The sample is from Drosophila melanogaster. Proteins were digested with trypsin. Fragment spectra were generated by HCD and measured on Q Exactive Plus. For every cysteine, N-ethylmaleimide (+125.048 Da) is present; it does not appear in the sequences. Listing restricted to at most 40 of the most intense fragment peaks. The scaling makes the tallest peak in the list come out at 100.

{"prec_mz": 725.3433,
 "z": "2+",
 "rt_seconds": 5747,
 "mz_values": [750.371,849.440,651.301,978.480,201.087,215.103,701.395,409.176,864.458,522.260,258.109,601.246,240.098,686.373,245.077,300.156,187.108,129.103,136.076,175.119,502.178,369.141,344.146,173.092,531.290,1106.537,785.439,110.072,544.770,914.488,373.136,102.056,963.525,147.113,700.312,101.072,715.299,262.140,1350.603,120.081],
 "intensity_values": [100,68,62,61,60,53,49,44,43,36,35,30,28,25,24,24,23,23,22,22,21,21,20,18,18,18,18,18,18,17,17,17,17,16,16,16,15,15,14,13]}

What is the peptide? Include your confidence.
#1 VDEQEVVEIM[+15.9949]DK (confidence 99%)

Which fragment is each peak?
101.07 -> imm(Q) | 102.06 -> imm(E) | 129.10 -> y1-H2O | 147.11 -> y1 | 187.11 -> a2 | 215.10 -> b2 | 240.10 -> internal EQ-H2O | 245.08 -> internal DE | 258.11 -> internal EQ | 262.14 -> y2 | 344.15 -> b3 | 373.14 -> internal DEQ | 409.18 -> y3 | 502.18 -> internal DEQE | 522.26 -> y4 | 544.77 -> y9-H2O²⁺ | 601.25 -> b5 | 651.30 -> y5 | 686.37 -> y6-CH4SO | 700.31 -> b6 | 750.37 -> y6 | 785.44 -> y7-CH4SO | 849.44 -> y7 | 914.49 -> y8-CH4SO | 978.48 -> y8 | 1106.54 -> y9 | 1350.60 -> y11

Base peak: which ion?
m/z 750.371 is assigned as y6, that is, the last 6 residues (VEIMDK), charge 1+.

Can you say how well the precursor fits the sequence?
The calculated m/z equals 725.3425; accordingly, the error equals +1.1 ppm.

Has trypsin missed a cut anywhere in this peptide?
None present.